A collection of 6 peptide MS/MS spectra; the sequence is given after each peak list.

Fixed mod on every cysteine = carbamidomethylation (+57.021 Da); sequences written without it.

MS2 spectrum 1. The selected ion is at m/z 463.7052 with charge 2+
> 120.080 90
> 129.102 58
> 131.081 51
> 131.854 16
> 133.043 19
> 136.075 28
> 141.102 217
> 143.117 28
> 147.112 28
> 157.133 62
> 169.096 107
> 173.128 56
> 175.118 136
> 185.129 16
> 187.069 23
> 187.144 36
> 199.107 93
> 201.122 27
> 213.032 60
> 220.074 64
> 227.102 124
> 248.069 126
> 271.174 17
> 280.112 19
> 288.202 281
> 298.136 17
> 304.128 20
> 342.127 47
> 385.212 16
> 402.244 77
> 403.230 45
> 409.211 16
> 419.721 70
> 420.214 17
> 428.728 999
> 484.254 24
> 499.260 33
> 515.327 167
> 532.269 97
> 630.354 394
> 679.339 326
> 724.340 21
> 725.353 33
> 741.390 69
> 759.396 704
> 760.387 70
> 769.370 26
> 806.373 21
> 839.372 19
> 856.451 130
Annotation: {"y1+ +R": 175.118, "y2+ +I": 288.202, "y3+ +D": 403.230, "y4+ +E": 532.269, "y5+ +F": 679.339, "y6+ +C": 839.372, "b2+ +SC": 248.069, "y2-NH3+": 271.174, "a2+": 220.074, "imm(F)": 120.080, "imm(C(cam))": 133.043}
Candidates: {"SCFEDIR": "99%"}
Modified residues: only the fixed ones; Neutral mass: 925.396 Da

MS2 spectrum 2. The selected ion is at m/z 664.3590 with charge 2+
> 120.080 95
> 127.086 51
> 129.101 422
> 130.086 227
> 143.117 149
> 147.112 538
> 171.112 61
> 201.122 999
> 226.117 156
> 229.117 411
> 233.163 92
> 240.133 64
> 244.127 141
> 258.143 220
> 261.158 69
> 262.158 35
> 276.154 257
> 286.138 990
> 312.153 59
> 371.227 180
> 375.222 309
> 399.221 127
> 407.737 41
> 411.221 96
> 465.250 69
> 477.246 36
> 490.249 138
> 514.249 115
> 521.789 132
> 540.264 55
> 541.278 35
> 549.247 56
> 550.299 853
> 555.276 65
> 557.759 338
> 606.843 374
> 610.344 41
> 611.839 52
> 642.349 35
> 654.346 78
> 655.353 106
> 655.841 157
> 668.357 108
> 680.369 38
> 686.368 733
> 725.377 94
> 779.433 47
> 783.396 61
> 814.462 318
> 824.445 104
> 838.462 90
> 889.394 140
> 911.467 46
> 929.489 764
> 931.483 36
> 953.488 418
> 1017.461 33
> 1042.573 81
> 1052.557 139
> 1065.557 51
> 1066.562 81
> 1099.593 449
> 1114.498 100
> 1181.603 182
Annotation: {"y1+ +K": 147.112, "y2+ +E": 276.154, "y3+ +V": 375.222, "y4+ +D": 490.249, "y6+ +PV": 686.368, "y7+ +K": 814.462, "y7++": 407.737, "y8+ +D": 929.489, "y8++": 465.250, "y9+ +I": 1042.573, "y9++": 521.789, "y10+ +G": 1099.593, "y10++": 550.299, "y11++ +L": 606.843, "b2+ +DL": 229.117, "b3+ +G": 286.138, "b4+ +I": 399.221, "b5+ +D": 514.249, "b8+ +KPV": 838.462, "b9+ +D": 953.488, "b9++": 477.246, "b10+ +V": 1052.557, "b11+ +E": 1181.603, "y1-H2O+": 129.101, "y1-NH3+": 130.086, "y6-H2O+": 668.357, "b8-NH3++": 411.221, "a2+": 201.122, "a3+": 258.143, "a4+": 371.227, "p-H2O++": 655.353, "p-NH3++": 655.841, "internal-LG-CO": 143.117, "internal-LG": 171.112, "internal-DK": 244.127, "internal-PVD": 312.153, "internal-PVDVE": 540.264}
Candidates: {"DLGIDKPVDVEK": "99%"}
Modified residues: none; Neutral mass: 1326.703 Da

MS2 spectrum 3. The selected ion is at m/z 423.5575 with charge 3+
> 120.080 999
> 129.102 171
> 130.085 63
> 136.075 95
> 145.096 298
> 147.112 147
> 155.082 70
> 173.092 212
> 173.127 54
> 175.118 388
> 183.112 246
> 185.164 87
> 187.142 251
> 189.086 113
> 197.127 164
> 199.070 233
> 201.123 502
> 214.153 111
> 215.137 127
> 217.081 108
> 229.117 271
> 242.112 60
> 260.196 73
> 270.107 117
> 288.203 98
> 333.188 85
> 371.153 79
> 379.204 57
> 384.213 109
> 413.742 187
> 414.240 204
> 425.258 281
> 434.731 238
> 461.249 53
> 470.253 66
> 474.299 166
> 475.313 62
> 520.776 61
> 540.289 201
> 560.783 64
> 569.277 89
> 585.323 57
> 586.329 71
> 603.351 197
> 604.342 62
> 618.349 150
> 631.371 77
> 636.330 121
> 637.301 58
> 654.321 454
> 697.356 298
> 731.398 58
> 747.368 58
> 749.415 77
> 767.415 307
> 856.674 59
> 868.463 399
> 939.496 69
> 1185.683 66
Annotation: {"y1+ +R": 175.118, "y2+ +L": 288.203, "y3+ +H": 425.258, "y4+ +D": 540.289, "y5+ +N": 654.321, "y6+ +L": 767.415, "y6++": 384.213, "y7+ +T": 868.463, "y7++": 434.731, "y8+ +A": 939.496, "y8++": 470.253, "y9++ +T": 520.776, "b2+ +LD": 229.117, "y5-NH3+": 637.301, "y8-H2O++": 461.249, "y10-H2O++": 569.277, "a2+": 201.123}
Candidates: {"LDTATLNDHLR": "99%"}
Modified residues: none; Neutral mass: 1267.651 Da

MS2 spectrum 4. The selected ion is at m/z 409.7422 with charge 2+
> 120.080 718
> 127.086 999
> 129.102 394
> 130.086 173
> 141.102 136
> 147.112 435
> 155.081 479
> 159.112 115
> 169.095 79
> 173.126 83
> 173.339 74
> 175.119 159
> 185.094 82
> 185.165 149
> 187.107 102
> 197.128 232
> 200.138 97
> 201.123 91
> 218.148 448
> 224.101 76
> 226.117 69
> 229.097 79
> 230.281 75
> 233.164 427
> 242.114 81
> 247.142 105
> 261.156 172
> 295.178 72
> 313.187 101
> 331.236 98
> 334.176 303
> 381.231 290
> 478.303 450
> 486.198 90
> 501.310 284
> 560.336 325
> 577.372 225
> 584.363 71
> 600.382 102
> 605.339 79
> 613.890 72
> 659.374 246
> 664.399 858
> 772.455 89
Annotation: {"y1+ +K": 147.112, "y2+ +A": 218.148, "y3+ +I": 331.236, "y4+ +F": 478.303, "y5+ +V": 577.372, "y6+ +S": 664.399, "y7++ +P": 381.231, "b2+ +GP": 155.081, "b3+ +S": 242.114, "y1-H2O+": 129.102, "y1-NH3+": 130.086, "y2-H2O+": 200.138, "y2-NH3+": 201.123, "y5-NH3+": 560.336, "b3-H2O+": 224.101, "a2+": 127.086, "internal-SV-CO": 159.112, "internal-SV-H2O": 169.095, "internal-PS": 185.094, "internal-SV": 187.107, "internal-VF": 247.142, "internal-SVF": 334.176, "imm(F)": 120.080}
Candidates: {"GPSVFIAK": "99%"}
Modified residues: none; Neutral mass: 817.470 Da

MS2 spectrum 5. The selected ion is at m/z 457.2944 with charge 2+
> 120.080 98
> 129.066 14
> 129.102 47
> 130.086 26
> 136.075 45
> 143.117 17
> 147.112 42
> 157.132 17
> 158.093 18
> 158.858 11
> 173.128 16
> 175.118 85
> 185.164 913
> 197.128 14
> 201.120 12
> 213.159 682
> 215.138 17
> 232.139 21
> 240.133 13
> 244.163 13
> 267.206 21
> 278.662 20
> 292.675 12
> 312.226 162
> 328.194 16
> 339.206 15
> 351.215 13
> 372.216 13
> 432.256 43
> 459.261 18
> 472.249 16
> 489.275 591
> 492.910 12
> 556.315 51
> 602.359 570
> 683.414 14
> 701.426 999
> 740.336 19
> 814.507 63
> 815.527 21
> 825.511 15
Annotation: {"y1+ +R": 175.118, "y2+ +G": 232.139, "y4+ +SI": 432.256, "y5+ +G": 489.275, "y6+ +L": 602.359, "y7+ +V": 701.426, "y7++": 351.215, "y8+ +I": 814.507, "b2+ +VI": 213.159, "b3+ +V": 312.226, "y1-NH3+": 158.093, "y3-NH3+": 328.194, "y5-NH3+": 472.249, "y6-H2O++": 292.675, "y7-H2O+": 683.414, "a2+": 185.164}
Candidates: {"VIVLGSIGR": "99%"}
Modified residues: none; Neutral mass: 912.574 Da

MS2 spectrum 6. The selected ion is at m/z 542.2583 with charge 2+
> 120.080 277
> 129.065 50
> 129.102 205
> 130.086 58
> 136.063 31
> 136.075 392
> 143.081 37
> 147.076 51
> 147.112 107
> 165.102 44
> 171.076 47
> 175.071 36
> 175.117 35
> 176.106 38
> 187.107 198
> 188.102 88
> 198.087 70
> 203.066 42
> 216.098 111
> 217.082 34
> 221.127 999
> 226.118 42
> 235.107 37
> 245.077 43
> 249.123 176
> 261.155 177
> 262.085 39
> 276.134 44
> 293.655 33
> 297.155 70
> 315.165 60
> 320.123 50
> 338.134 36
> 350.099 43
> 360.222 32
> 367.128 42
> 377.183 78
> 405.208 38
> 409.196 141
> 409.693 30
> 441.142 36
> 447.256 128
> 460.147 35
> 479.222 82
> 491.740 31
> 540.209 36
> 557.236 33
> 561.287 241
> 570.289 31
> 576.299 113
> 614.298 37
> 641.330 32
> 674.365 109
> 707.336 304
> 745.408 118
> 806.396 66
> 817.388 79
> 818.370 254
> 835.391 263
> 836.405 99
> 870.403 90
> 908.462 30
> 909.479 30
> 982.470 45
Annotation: {"y1+ +K": 147.112, "y2+ +N": 261.155, "y3+ +V": 360.222, "y4+ +S": 447.256, "y5+ +E": 576.299, "y6+ +M": 707.336, "y7+ +Q": 835.391, "y8+ +F": 982.470, "y8++": 491.740, "b2+ +TF": 249.123, "b3+ +Q": 377.183, "y1-H2O+": 129.102, "y1-NH3+": 130.086, "y7-H2O+": 817.388, "y7-NH3+": 818.370, "y7-H2O++": 409.196, "y7-NH3++": 409.693, "a2+": 221.127, "internal-SV": 187.107, "internal-ES": 217.082, "internal-FQ": 276.134, "imm(F)": 120.080}
Candidates: {"TFQMESVNK": "99%"}
Modified residues: none; Neutral mass: 1082.502 Da

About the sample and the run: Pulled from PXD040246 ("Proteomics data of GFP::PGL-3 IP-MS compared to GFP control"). The analysed material came from Caenorhabditis elegans. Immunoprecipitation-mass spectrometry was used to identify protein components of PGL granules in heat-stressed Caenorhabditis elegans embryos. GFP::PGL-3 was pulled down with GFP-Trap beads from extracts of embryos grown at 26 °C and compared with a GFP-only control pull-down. Experimental condition: material: embryos; treatment: heat stress (26 °C); extract: GFP-Trap immunoprecipitation. enzyme=trypsin. The peptide ions were fragmented by HCD; the mass spectrometer was Orbitrap Exploris 480.